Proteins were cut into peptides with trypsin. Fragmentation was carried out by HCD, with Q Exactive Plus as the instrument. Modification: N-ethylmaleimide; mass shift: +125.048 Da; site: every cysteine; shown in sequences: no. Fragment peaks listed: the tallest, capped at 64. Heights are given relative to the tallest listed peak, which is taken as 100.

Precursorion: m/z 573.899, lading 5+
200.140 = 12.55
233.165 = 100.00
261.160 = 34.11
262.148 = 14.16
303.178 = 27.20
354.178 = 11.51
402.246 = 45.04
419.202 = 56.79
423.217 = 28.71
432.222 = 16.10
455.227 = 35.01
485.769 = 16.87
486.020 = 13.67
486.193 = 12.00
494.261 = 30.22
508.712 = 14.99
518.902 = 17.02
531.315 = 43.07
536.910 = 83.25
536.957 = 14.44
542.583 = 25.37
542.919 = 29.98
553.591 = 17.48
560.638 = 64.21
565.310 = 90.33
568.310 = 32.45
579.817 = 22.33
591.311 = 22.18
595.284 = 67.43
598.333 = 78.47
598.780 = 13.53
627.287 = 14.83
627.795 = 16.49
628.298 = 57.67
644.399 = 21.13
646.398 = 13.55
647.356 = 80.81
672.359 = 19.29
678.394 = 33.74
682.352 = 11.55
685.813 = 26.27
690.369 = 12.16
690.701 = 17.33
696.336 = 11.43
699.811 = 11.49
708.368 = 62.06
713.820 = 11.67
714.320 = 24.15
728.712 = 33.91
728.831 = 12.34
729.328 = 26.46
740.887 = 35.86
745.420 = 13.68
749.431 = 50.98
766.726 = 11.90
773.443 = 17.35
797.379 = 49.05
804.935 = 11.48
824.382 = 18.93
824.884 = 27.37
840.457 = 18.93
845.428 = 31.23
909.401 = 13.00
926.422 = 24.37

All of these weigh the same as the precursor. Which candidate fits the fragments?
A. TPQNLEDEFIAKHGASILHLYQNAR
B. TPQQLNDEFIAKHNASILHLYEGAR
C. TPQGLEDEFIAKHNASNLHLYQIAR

(B)

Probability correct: 0.99
Annotated peaks:
mz,ion
200.140,int AK
233.165,int FI-CO
261.160,int FI
303.178,y3
354.178,int PQQ
423.217,y7++
432.222,y4
455.227,b4
494.261,y13+++
536.957,y14+++
560.638,y15+++
568.310,b5
579.817,y10++
595.284,y5
598.333,y16+++
647.356,y17+++
672.359,y12++
682.352,b6
690.369,y18+++
690.701,y18+++ isotope
696.336,int PQQLND
708.368,y6
728.712,y19+++
740.887,y13++
766.726,y20+++
797.379,b7
804.935,y14++
840.457,y15++
845.428,y7
909.401,b8-NH3
926.422,b8